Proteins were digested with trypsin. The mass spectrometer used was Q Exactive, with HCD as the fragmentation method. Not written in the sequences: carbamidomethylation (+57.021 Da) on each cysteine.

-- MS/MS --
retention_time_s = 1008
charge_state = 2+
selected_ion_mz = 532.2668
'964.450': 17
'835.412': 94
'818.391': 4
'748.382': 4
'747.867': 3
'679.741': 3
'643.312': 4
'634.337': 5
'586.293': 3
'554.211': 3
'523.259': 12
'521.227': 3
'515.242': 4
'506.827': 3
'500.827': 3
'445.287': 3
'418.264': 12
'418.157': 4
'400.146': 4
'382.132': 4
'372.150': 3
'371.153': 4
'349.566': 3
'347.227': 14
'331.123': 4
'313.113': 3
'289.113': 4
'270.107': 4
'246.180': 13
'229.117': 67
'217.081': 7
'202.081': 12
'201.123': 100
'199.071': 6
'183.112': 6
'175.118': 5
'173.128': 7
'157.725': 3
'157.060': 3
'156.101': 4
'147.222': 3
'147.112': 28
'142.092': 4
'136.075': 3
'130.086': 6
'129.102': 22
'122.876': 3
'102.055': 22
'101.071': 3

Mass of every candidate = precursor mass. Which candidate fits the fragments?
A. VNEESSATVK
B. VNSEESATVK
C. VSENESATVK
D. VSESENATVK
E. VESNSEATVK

Chosen: E (VESNSEATVK).

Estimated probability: 0.99
Interpreted peaks: {"102.055": "imm(E)", "129.102": "y1-H2O", "130.086": "y1-NH3", "147.112": "y1", "199.071": "internal ES-H2O", "201.123": "a2", "202.081": "internal SN", "217.081": "internal ES", "229.117": "b2", "246.180": "y2", "289.113": "internal SNS", "313.113": "internal ESN-H2O", "331.123": "internal ESN", "347.227": "y3", "418.157": "internal ESNS", "418.264": "y4", "523.259": "parent-H2O^2", "634.337": "y6", "748.382": "y7", "818.391": "y8-NH3", "835.412": "y8", "964.450": "y9"}